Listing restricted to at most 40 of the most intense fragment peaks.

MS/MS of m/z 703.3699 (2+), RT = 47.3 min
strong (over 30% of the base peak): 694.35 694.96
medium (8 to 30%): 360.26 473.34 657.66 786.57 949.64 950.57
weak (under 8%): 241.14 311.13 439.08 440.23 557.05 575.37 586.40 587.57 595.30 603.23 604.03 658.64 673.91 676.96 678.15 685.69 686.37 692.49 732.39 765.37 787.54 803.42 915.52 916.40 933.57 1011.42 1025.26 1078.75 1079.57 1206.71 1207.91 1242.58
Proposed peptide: QAQEYEALLNVK
Match confidence: 0.99
Theoretical neutral mass: 1404.7249 Da; Intensity explained: 64%; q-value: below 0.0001; Observed mass: 1404.725 Da; Order taken from the database: Q1-A2, N10-K12
Identified fragments: y3 (360.26), y4 (473.34), y5 (586.40), y6 (657.66), y7 (786.57), y8 (949.64), y9 (1078.75), y10 (1206.71), y10^2+ (604.03), b8 (933.57), b3-NH3 (311.13), b4-NH3 (440.23), b5-NH3 (603.23), b6-NH3 (732.39), b7-NH3 (803.42), b8-H2O (915.52), b8-NH3 (916.40), b11-NH3 (1242.58), precursor-H2O^2+ (694.35), y5 iso1 (587.57), y6 iso1 (658.64), y7 iso1 (787.54), y8 iso1 (950.57)

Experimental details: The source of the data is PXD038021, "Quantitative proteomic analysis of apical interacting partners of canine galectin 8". Sample source (organism): Canis lupus familiaris. Conditions of this sample: treatment: GST-galectin 8 pull-down; extract: apical biotinylation and two-step affinity purification. The digestion used trypsin. Precursors were fragmented using CID; instrument: LTQ Orbitrap Elite. Fragment m/z values are accurate only to about 0.5.